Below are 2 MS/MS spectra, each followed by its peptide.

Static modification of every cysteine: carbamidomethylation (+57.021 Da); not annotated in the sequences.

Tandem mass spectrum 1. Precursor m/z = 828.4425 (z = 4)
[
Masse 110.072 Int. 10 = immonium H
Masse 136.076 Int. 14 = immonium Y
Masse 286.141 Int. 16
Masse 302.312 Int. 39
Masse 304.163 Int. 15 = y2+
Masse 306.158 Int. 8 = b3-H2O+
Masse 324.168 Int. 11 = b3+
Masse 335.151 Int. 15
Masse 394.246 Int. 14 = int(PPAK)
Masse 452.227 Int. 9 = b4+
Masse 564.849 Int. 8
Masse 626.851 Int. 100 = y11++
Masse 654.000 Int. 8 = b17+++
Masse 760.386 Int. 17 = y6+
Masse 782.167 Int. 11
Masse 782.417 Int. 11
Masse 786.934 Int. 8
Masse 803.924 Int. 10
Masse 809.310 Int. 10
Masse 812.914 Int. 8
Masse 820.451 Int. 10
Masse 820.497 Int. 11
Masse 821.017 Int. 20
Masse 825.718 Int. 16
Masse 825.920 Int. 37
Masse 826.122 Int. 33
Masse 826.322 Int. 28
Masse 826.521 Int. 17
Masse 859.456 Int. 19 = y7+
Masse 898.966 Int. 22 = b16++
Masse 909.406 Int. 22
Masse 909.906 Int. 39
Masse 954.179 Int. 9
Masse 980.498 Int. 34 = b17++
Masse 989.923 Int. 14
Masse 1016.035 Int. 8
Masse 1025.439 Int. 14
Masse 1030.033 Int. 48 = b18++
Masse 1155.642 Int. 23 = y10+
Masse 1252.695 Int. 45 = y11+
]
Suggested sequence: VSHQAGDHWLIRGPLEYVPPAKVEVVEER
Confidence in the match: 90%
Other possibilities: none in contention
Calculated mass: 3309.7258 Da; Protein: Major vault protein (MVP, Q3SYU9); Observed mass: 3309.741 Da; Residues whose order the peaks leave open: V1-H3, A5-E16, P20-K22, E24-E27, E28-R29

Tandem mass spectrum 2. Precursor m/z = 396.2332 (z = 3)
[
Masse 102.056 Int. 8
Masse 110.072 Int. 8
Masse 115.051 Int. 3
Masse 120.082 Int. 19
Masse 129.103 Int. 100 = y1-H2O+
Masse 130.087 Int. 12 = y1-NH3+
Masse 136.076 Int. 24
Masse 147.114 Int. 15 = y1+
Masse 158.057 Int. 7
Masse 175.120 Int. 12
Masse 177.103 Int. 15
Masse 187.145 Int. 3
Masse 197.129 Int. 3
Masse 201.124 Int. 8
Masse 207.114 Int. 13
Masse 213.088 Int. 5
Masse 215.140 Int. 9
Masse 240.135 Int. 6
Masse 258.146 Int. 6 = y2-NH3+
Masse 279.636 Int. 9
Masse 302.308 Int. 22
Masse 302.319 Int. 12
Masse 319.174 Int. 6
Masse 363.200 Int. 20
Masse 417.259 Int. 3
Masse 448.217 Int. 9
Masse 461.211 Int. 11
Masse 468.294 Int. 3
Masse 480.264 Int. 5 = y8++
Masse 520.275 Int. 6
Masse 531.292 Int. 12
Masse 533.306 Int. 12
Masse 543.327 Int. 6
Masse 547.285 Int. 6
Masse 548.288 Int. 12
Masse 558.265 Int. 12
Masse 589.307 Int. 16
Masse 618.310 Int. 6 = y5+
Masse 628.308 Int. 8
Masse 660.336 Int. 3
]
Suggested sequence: VKVNKDDIQK
Confidence in the match: 85%
Other possibilities: none in contention
Calculated mass: 1185.6717 Da; Protein: Myosin-9 (MYH9, F1MQ37); Observed mass: 1185.678 Da; Residues whose order the peaks leave open: V1-K2, V3-K5, D6-Q9

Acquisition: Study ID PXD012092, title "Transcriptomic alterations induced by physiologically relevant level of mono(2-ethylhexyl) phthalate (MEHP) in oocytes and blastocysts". The sample was taken from Bos taurus. Pooled oocytes lysed in 8 M urea, reduced, alkylated, trypsin digested, desalted on Oasis HLB; nanoAcquity UPLC with a T3 HSS C18 column and a 155 min gradient; Q Exactive HF, DDA Top20. Recorded for this sample: material: in vitro matured oocytes (pool of 200). Proteolysis was carried out with trypsin.